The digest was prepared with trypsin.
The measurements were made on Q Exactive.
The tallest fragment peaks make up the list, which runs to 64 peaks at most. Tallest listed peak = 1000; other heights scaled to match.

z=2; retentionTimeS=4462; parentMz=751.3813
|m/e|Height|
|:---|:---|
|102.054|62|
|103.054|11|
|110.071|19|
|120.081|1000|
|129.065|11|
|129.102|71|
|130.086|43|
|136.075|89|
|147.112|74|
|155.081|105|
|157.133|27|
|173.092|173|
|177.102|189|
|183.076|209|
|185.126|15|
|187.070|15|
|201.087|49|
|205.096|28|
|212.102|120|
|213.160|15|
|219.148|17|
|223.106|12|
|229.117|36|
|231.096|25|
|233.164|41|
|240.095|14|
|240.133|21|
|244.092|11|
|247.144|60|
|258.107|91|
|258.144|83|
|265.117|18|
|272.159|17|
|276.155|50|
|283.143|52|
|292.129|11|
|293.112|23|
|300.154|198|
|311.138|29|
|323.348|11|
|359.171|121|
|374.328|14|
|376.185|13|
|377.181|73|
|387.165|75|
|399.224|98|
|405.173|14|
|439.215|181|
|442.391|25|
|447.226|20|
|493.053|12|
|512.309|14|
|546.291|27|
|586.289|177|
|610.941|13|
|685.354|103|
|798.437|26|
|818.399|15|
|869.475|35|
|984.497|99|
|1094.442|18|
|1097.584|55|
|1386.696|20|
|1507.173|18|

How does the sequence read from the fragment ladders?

Precursor (2+) at m/z 751.3813: neutral mass 1500.748 Da.

Series: y; read from: C-terminus; start: water plus a proton (19.018):
y1 147.112: +128.094 = K
y2 276.155: +129.043 = E
y3 439.215: +163.060 = Y
y4 586.289: +147.074 = F
y5 685.354: +99.065 = V
y6 798.437: +113.083 = L/I
y7 869.475: +71.038 = A
y8 984.497: +115.022 = D
y9 1097.584: +113.087 = L/I
Gap from the last y ion to MH+: 404.17 = a gap (residues unknown)

The b series goes from the N-terminus, and its starting value is a proton (1.007):
b2 201.087: +200.080 = a gap (could be A + E, in either order)
b3 258.107: +57.020 = G
b4 405.173: +147.066 = F

That gives <gap 200.080>GFLDALVFYEK; these steps do not settle the rest. Read L as L or I.

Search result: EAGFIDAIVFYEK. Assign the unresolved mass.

- EA: calculated 200.080, observed 200.080
The peptide's calculated mass is 1500.750 Da.

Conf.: 99%
Fragment annotation: 102.054 is a1+, 120.081 is Imm-F, 129.065 is internal AG, 129.102 is y1-H2O+, 130.086 is y1-NH3+, 136.075 is Imm-Y, 147.112 is y1+, 173.092 is a2+, 177.102 is internal GF-CO, 183.076 is b2-H2O+, 187.070 is internal DA, 201.087 is b2+, 205.096 is internal GF, 213.160 is internal IV, 219.148 is internal VF-CO, 229.117 is internal ID, 240.095 is b3-H2O+, 247.144 is internal VF, 258.107 is b3+, 258.144 is y2-H2O+, 265.117 is internal YE-CO, 276.155 is y2+, 283.143 is internal FY-CO, 293.112 is internal YE, 300.154 is internal IDA, 311.138 is internal FY, 376.185 is internal FID, 377.181 is a4+, 387.165 is b4-H2O+, 399.224 is internal DAIV, 405.173 is b4+, 439.215 is y3+, 586.289 is y4+, 685.354 is y5+, 798.437 is y6+, 869.475 is y7+, 984.497 is y8+, 1097.584 is y9+